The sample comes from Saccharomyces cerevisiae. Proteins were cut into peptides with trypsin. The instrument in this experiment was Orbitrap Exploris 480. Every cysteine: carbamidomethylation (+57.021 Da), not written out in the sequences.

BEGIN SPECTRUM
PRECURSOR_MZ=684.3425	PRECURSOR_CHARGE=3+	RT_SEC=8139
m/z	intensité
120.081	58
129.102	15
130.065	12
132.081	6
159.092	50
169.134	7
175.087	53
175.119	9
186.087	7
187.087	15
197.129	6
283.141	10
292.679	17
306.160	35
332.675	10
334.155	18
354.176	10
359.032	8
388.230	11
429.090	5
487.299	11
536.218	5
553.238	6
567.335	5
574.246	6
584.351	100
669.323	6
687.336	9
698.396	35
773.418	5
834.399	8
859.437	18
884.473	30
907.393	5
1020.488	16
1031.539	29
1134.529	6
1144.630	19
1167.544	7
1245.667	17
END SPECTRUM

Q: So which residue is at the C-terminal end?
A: R = arginine.

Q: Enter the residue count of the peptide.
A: The peptide has 17 residues.

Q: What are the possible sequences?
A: FWGDGDKTLFWNPVVNR (confidence 0.99)

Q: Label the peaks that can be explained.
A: 120.081 imm F, 159.092 imm W, 169.134 internal PV-CO, 175.119 y1, 197.129 internal PV, 292.679 y5++, 306.160 a2, 334.155 b2, 388.230 y3, 487.299 y4, 584.351 y5, 698.396 y6, 773.418 y13++, 859.437 y15++, 884.473 y7, 907.393 b8, 1020.488 b9, 1031.539 y8, 1144.630 y9, 1167.544 b10, 1245.667 y10

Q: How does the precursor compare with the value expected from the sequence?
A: Theory gives m/z 684.3426; the error is then -0.2 ppm.